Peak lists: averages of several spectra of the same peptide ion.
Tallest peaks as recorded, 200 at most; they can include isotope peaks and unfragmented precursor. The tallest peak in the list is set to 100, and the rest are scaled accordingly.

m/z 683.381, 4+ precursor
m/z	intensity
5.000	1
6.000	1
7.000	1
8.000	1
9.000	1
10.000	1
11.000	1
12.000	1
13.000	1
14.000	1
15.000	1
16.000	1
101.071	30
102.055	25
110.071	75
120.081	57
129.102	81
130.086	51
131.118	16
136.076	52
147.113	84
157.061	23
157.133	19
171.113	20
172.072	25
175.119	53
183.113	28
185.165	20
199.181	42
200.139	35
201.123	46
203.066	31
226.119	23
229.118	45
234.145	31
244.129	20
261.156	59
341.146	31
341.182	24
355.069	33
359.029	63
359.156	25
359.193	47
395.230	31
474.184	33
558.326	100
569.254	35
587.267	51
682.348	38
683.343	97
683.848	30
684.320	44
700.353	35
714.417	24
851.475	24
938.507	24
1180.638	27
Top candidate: IDTEGALLGNIILQVLESHGVPTVNK (strong, 90%)
Theoretical neutral mass: 2729.4963 Da
Bonds covered: 10 of 25
From protein: Glycine betaine-binding protein YehZ (yehZ, P33362)
Protein's organism: Escherichia coli
Peak identities:
101.071,immonium Q
102.055,immonium E
110.071,immonium H
129.102,y1-H2O
130.086,y1-NH3
147.113,y1
171.113,int(LG)
172.072,int(GN)
201.123,a2
229.118,b2
244.129,y2-NH3
261.156,y2
359.156,int(TEGA)
558.326,y5
569.254,b6-H2O
587.267,b6
700.353,b7
714.417,y7
851.475,y8
938.507,y9
1180.638,y11

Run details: The biological material was derived from Escherichia coli. Fragment ions were generated by HCD.